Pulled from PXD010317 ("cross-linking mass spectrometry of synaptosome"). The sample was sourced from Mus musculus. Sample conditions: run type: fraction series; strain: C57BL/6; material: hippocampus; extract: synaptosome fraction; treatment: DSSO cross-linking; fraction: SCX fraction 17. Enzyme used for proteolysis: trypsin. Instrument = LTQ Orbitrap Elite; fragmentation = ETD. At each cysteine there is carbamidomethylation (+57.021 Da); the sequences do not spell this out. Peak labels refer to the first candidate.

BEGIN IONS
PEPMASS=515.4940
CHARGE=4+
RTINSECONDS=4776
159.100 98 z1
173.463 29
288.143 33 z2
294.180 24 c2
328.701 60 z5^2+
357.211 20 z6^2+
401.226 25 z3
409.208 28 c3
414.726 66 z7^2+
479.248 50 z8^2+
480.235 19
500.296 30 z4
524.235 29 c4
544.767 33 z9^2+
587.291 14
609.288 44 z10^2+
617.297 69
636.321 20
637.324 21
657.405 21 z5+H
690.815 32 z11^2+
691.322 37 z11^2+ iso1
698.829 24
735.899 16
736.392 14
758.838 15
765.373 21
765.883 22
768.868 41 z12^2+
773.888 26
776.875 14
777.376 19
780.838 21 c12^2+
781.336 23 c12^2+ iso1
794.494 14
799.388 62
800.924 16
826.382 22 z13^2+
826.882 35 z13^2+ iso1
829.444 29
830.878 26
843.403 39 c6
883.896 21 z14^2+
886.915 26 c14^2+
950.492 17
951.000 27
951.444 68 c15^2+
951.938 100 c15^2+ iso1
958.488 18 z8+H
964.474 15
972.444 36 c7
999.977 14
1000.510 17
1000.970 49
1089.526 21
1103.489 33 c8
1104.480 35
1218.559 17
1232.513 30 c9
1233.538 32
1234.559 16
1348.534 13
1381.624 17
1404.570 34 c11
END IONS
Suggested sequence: YLDDRYEMEDGRVIER
Confidence: high, 99%
Mods: none; Calculated monoisotopic mass: 2057.9477 Da; Error: -0.4 ppm; Share of listed intensity explained: 60%; Backbone bonds with an ion: 14 of 15; Protein: Adenylate cyclase type 9 (Adcy9, P51830); Location: 538-553; Protein's organism: Mus musculus; Neutral mass: 2057.947 Da; Order not fixed by the main ion series: Y1-L2